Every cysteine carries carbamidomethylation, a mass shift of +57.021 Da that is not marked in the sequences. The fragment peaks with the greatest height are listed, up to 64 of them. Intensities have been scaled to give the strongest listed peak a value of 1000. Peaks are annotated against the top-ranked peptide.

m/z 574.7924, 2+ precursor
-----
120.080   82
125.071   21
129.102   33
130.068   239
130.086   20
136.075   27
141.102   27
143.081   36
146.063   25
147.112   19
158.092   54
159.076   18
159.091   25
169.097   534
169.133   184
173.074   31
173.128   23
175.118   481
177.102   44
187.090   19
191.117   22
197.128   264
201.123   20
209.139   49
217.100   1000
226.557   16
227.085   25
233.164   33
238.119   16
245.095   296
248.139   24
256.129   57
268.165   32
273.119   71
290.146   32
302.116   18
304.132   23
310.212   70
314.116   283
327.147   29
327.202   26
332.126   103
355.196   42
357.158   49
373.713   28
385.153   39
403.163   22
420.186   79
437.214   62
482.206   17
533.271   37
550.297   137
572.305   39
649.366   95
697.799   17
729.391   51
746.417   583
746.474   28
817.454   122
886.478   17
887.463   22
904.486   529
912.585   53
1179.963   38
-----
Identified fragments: 120.080 = imm(F) | 141.102 = int AP-CO | 158.092 = y1-NH3 | 159.076 = int SA | 169.097 = int AP | 169.133 = int PV-CO | 175.118 = y1 | 197.128 = int PV | 217.100 = a2 | 227.085 = b2-H2O | 238.119 = int SAP-H2O | 245.095 = b2 | 256.129 = int SAP | 268.165 = int APV | 273.119 = y2-NH3 | 290.146 = y2 | 304.132 = a3 | 310.212 = int PVI | 314.116 = b3-H2O | 332.126 = b3 | 355.196 = int SAPV | 373.713 = y6²⁺ | 385.153 = b4-H2O | 403.163 = b4 | 420.186 = y3-NH3 | 437.214 = y3 | 482.206 = b5-H2O | 533.271 = y4-NH3 | 550.297 = y4 | 572.305 = int PVIFD | 649.366 = y5 | 729.391 = y6-NH3 | 746.417 = y6 | 817.454 = y7 | 886.478 = y8-H2O | 887.463 = y8-NH3 | 904.486 = y8
Match: (+26.02)-SMSAPVIFDR
Reliability: 75%
Precursor neutral mass: 1147.570 Da

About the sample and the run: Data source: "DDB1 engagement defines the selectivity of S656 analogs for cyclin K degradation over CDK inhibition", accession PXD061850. Sampled organism(s): Homo sapiens. Sample conditions: strain: OCI-AML5; material: cells. The protease here was trypsin. Acquired on Q Exactive HF with HCD.